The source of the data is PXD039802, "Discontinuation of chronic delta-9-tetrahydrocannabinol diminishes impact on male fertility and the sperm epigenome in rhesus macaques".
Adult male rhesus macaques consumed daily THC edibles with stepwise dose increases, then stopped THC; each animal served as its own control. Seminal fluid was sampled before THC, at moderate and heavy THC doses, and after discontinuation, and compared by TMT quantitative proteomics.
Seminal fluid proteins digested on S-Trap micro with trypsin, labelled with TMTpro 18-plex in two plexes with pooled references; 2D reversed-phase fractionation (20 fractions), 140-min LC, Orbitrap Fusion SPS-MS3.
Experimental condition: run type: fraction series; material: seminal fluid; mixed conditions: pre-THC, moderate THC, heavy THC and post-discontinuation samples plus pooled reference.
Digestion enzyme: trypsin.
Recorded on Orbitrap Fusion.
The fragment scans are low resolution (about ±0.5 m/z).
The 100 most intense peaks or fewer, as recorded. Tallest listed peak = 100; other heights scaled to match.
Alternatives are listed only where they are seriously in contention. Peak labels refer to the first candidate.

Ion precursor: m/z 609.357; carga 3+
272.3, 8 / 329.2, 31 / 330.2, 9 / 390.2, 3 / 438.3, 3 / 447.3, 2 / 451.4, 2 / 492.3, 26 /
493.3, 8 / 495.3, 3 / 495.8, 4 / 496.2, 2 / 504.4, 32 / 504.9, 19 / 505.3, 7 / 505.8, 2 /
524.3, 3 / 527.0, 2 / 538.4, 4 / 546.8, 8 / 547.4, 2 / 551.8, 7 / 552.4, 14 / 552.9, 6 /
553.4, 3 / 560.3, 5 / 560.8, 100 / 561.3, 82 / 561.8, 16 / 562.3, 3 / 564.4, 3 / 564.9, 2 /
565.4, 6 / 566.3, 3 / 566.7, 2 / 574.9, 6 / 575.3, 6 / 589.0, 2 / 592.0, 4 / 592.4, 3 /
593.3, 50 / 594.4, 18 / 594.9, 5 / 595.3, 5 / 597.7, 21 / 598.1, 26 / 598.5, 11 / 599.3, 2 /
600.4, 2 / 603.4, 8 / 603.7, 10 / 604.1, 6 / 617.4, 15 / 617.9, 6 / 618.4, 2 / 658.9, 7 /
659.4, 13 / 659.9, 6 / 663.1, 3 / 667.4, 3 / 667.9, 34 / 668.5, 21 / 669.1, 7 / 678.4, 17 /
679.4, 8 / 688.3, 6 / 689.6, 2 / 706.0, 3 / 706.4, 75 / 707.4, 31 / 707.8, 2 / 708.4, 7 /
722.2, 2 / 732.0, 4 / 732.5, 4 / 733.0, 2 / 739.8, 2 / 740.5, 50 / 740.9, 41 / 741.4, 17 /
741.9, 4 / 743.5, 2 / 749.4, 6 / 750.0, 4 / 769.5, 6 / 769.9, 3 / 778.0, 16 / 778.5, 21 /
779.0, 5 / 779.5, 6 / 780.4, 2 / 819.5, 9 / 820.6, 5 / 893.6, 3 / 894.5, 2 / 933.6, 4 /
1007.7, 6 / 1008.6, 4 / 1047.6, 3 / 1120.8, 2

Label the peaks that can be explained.
y2+ 272.3
y3+ 329.2
y4+ 492.3
y5+ 593.3
y6+ 706.4
y7+ 819.5
y8+ 933.6
y9+ 1047.6
y9++ 524.3
y10++ 574.9
b2+ 565.4
b3+ 678.4
b5+ 893.6
b6+ 1007.7
b6++ 504.4
b7+ 1120.8
b7++ 560.8
b8++ 617.4
b9++ 667.9
b11++ 778.0
b2-H2O+ 547.4
b10-H2O++ 740.5
parent-H2O+++ 603.7
y4+ M+1 493.3
b2+ M+1 566.3
y5+ M+1 594.4
b3+ M+1 679.4
y6+ M+1 707.4
y7+ M+1 820.6
b5+ M+1 894.5
b6+ M+1 1008.6

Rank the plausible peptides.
{"[+304.2071]-FLLTNNLLTYGPR": 0.99}

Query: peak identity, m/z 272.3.
Ion: y2+. m/z: 272.3. Corresponds to the last 2 residues (PR), charge 1+.

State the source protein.
VWFA domain-containing protein (LOC715292, F6Q2F7), residues 178 to 190; the same sequence is also encoded elsewhere (other genes: 1).